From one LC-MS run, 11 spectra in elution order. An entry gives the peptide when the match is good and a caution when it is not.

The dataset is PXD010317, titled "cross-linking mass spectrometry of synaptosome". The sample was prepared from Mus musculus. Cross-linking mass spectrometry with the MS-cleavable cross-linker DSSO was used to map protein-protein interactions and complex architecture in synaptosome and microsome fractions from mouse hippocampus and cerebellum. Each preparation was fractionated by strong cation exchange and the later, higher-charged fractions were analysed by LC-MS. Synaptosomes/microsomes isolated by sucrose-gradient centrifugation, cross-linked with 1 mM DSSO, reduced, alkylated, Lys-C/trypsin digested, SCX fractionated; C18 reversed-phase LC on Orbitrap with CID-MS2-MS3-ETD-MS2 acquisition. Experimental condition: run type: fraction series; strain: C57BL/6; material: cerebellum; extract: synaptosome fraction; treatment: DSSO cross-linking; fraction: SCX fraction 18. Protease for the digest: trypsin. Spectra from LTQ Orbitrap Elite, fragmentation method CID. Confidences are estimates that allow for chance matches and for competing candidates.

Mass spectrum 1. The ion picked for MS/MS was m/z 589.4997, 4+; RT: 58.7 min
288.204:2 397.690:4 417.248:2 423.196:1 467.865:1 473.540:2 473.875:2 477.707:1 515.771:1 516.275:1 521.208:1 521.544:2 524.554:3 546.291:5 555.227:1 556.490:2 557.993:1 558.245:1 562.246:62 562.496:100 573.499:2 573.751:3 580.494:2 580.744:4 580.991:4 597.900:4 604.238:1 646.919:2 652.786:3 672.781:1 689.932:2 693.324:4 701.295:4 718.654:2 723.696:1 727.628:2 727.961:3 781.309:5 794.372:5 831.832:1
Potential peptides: {"N(+0.98)QRNESSHGGEFGC(+57.02)TM(+15.99)EELR": "45%", "NQRN(+0.98)ESSHGGEFGC(+57.02)TM(+15.99)EELR": "25%", "something else": "30%"}
Fragment assignments, taking the likeliest candidate: 288.204: y2+ +LR, 417.248: y3+ +E, 546.291: y4+ +E, 693.324: y5+ +M(+15.99), 794.372: y6+ +T, 397.690: y6++, 477.707: b8++, 672.781: b12++, 701.295: b13++ +G, 467.865: b13+++, 781.309: b14++ +C(+57.02), 521.208: b14+++, 831.832: b15++ +T, 646.919: b17+++ +M(+15.99)E, 689.932: b18+++ +E, 727.628: b19+++ +L, 573.499: prec-CH4SO++++, 521.544: b14+++ isotope, 573.751: prec-CH4SO++++ isotope, 727.961: b19+++ isotope

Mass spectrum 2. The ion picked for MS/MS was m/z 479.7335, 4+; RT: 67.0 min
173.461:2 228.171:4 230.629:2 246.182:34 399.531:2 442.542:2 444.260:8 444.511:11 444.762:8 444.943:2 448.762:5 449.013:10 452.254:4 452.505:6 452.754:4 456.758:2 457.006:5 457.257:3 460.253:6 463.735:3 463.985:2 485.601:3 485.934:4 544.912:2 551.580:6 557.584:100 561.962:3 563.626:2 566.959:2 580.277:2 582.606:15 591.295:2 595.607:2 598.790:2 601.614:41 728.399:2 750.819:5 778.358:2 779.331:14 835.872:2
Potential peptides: {"LGLM(+15.99)RDDT(+27.99)LHETEDVK": "25%", "(+27.99)-LGLM(+15.99)RDDTLHETEDVK": "10%", "something else": "65%"}
Fragment assignments, taking the likeliest candidate: 246.182: y2+ +VK, 591.295: y5+ +TED, 544.912: y13+++, 582.606: y14+++ +L, 601.614: y15+++ +G, 598.790: b10++, 399.531: b10+++, 442.542: b11+++ +E, 778.358: b13++ +TE, 835.872: b14++ +D, 557.584: b14+++, 228.171: y2-H2O+, 463.735: prec-CH4SO++++, 463.985: prec-CH4SO++++ isotope

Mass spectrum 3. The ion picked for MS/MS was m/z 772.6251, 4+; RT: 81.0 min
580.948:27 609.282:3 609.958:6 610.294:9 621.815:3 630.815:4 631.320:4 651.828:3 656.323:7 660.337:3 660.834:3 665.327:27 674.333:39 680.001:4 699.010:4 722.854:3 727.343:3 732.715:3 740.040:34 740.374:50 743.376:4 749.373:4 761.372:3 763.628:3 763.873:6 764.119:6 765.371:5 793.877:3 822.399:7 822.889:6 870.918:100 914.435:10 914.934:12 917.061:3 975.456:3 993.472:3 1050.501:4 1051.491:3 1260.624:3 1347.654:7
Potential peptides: {"RESLTSFGN(+0.98)GPLSPGGPSKPGGGGGGPGSSSTSR": "40%", "something else": "60%"}
Fragment assignments: 609.282: y15++, 765.371: y18++ +PSK, 793.877: y19++ +G, 822.399: y20++ +G, 870.918: y21++ +P, 580.948: y21+++, 914.435: y22++ +S, 609.958: y22+++, 680.001: y24+++ +PL, 699.010: y25+++ +G, 993.472: b9+, 1260.624: b12+ +GPL, 630.815: b12++, 1347.654: b13+ +S, 674.333: b13++, 722.854: b14++ +P, 975.456: b9-H2O+, 621.815: b12-H2O++, 665.327: b13-H2O++, 610.294: y22+++ isotope, 631.320: b12++ isotope, 914.934: y22++ isotope

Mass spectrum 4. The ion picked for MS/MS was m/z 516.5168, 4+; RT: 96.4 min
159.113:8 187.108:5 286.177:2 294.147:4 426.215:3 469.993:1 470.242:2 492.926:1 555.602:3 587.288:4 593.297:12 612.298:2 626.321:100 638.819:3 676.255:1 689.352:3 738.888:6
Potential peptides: {"SVVLMS(+27.99)HLGRPDGVPMPDK": "35%", "something else": "65%"}
Fragment assignments: 587.288: y5+, 294.147: y5++, 555.602: y15+++, 593.297: y16+++ +L, 626.321: y17+++ +V, 469.993: y17++++, 187.108: b2+ +SV, 286.177: b3+ +V, 689.352: b13++, 738.888: b14++ +V, 492.926: b14+++, 159.113: a2+, 470.242: y17++++ isotope

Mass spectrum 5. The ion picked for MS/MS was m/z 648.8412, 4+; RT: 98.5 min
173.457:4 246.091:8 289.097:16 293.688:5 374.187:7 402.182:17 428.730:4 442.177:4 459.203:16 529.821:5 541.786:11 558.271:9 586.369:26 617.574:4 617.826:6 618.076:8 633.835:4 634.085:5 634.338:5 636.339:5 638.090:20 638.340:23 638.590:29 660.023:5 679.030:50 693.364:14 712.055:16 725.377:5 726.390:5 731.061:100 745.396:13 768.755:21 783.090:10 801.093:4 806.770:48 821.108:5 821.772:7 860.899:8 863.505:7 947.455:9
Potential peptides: {"(+43.01)-MNLGVGAYRDDNGKPYVLPSVRK": "40%", "something else": "60%"}
Fragment assignments: 586.369: y5+, 293.688: y5++, 529.821: y9++, 636.339: y16+++, 660.023: y17+++ +A, 679.030: y18+++ +G, 712.055: y19+++ +V, 731.061: y20+++ +G, 768.755: y21+++ +L, 806.770: y22+++ +N, 289.097: b2+ +(+43.01)-MN, 402.182: b3+ +L, 459.203: b4+ +G, 558.271: b5+ +V, 947.455: b17++, 442.177: b4-NH3+, 374.187: a3+

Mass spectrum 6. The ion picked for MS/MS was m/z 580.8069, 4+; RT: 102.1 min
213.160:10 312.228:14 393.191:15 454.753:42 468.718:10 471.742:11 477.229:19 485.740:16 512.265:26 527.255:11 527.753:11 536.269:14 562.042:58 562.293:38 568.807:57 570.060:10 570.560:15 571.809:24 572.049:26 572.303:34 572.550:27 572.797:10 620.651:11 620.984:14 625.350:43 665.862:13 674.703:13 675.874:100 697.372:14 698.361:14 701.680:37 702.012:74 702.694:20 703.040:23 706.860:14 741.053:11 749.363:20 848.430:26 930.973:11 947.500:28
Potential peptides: {"VN(+0.98)NNRGNSLTLIDLPGHESLR": "35%", "VNN(+0.98)NRGNSLTLIDLPGHESLR": "15%", "VNNN(+0.98)RGNSLTLIDLPGHESLR": "15%", "VNNNRGN(+0.98)SLTLIDLPGHESLR": "15%"}
Fragment assignments, taking the likeliest candidate: 698.361: y6+, 454.753: y8++ +LP, 512.265: y9++ +D, 568.807: y10++ +I, 625.350: y11++ +L, 675.874: y12++ +T, 741.053: y20+++, 485.740: b9++, 536.269: b10++ +T, 706.860: b13++ +LID, 477.229: b9-NH3++, 527.255: b10-H2O++, 527.753: b10-NH3++

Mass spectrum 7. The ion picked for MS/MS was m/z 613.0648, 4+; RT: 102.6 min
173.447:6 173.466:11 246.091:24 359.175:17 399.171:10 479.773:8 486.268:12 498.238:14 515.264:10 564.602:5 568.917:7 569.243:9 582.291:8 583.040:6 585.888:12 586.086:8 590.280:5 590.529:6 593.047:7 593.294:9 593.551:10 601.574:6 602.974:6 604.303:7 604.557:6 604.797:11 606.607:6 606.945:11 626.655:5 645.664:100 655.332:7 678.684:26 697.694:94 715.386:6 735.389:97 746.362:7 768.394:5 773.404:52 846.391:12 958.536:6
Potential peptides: {"MNLGVGAYRDDNGKPYVLPS(+27.99)VR": "35%", "something else": "65%"}
Fragment assignments: 486.268: y4+, 958.536: y8+, 479.773: y8++, 602.974: y15+++, 626.655: y16+++ +A, 645.664: y17+++ +G, 678.684: y18+++ +V, 697.694: y19+++ +G, 735.389: y20+++ +L, 773.404: y21+++ +N, 246.091: b2+ +MN, 359.175: b3+ +L, 515.264: b5+ +GV, 746.362: b14++, 655.332: b18+++, 399.171: b4-NH3+, 498.238: b5-NH3+

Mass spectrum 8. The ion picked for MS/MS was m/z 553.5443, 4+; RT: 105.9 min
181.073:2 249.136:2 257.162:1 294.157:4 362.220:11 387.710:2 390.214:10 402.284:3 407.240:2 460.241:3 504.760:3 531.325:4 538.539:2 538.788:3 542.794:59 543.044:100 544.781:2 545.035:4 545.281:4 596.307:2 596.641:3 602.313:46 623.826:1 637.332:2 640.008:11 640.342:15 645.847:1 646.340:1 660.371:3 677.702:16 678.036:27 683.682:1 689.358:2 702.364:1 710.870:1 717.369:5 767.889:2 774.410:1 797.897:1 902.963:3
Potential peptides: {"(+43.01)-HLLPLTDRVDSFNEEVRK": "85%", "something else": "15%"}
Modified residues: carbamylation on the N-terminus; Share of listed intensity explained: 42%; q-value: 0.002; Order not shown by the fragments: P4-L5, T6-D7, R8-D10, V16-K18
Fragment assignments: 402.284: y3+ +VRK, 531.325: y4+ +E, 660.371: y5+ +E, 774.410: y6+ +N, 387.710: y6++, 504.760: y8++ +SF, 460.241: y11+++ +RVD, 797.897: y13++ +TD, 902.963: y15++ +PL, 602.313: y15+++, 640.008: y16+++ +L, 677.702: y17+++ +L, 181.073: b1+ +(+43.01)-H, 294.157: b2+ +L, 407.240: b3+ +L, 645.847: b11++, 257.162: y4-H2O++, 637.332: b11-NH3++, 710.870: b12-NH3++, 767.889: b13-NH3++, 640.342: y16+++ isotope, 678.036: y17+++ isotope

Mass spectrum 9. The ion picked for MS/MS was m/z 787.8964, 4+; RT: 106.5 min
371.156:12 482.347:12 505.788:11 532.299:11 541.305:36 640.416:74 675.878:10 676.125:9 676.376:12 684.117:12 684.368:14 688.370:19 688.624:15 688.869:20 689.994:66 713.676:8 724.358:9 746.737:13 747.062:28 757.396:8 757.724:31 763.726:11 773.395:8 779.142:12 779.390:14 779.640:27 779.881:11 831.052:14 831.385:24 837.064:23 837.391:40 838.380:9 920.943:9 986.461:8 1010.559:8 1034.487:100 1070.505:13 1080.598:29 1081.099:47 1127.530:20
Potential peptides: {"RVIISAPSADAPMFVM(+15.99)GVNHEKYDNSLK(+43.01)": "15%", "RVIISAPSADAPMFVM(+15.99)GVNHEK(+43.01)YDNSLK": "10%", "RVIISAPSADAPM(+15.99)FVMGVNHEK(+43.01)YDNSLK": "5%", "something else": "70%"}
Fragment assignments, taking the likeliest candidate: 1034.487: y17++, 689.994: y17+++, 713.676: y18+++ +A, 1127.530: y19++ +D, 837.064: y22+++ +PSA, 482.347: b4+, 640.416: b6+ +SA, 1010.559: b10+, 505.788: b10++, 541.305: b11++ +A, 532.299: b11-H2O++, 371.156: int. PSAD, 837.391: y22+++ isotope

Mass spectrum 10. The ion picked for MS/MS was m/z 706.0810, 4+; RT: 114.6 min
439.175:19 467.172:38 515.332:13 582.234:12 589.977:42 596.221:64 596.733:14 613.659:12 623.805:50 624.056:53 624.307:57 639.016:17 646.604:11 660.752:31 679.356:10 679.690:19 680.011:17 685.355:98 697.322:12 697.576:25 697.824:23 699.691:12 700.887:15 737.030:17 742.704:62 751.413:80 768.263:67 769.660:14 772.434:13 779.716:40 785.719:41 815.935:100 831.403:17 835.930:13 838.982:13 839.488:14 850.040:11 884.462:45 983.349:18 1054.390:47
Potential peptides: {"C(+39.99)SVHEGDTNAHETMLRDLQELQVR": "70%", "something else": "30%"}
Fragment assignments: 515.332: y4+, 772.434: y6+ +QE, 700.887: y11++, 751.413: y12++ +T, 815.935: y13++ +E, 884.462: y14++ +H, 589.977: y14+++, 613.659: y15+++ +A, 685.355: y17+++ +TN, 742.704: y19+++ +GD, 785.719: y20+++ +E, 831.403: y21+++ +H, 623.805: y21++++, 467.172: b4+, 596.221: b5+ +E, 768.263: b7+ +GD, 983.349: b9+ +TN, 1054.390: b10+ +A, 660.752: b12++ +HE, 769.660: b20+++, 850.040: b22+++ +LQ, 439.175: a4+, 624.056: y21++++ isotope, 624.307: y21++++ 2nd isotope

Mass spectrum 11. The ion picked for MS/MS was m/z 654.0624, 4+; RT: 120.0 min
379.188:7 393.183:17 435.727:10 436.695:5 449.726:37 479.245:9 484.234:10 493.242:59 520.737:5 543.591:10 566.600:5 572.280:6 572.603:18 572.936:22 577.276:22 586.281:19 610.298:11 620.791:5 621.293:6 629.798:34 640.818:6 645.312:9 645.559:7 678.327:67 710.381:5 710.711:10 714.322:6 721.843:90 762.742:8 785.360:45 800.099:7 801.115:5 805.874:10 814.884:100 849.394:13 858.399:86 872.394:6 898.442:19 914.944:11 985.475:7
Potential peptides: {"AHDGGIYAISWSPDSTHLLS(+27.99)ASGDK": "10%", "AHDGGIYAISWSPDSTHLLSAS(+27.99)GDK": "10%", "AHDGGIYAISWSPDS(+27.99)THLLSASGDK": "10%", "AHDGGIYAISWSPDST(+27.99)HLLSASGDK": "5%", "something else": "65%"}
Fragment assignments, taking the likeliest candidate: 721.843: y14++, 814.884: y15++ +W, 543.591: y15+++, 858.399: y16++ +S, 572.603: y16+++, 914.944: y17++ +I, 610.298: y17+++, 714.322: b7+, 785.360: b8+ +A, 393.183: b8++, 898.442: b9+ +I, 449.726: b9++, 985.475: b10+ +S, 493.242: b10++, 586.281: b11++ +W, 629.798: b12++ +S, 678.327: b13++ +P, 621.293: y12-NH3++, 805.874: y15-H2O++, 849.394: y16-H2O++, 484.234: b10-H2O++, 577.276: b11-H2O++, 620.791: b12-H2O++, 572.936: y16+++ isotope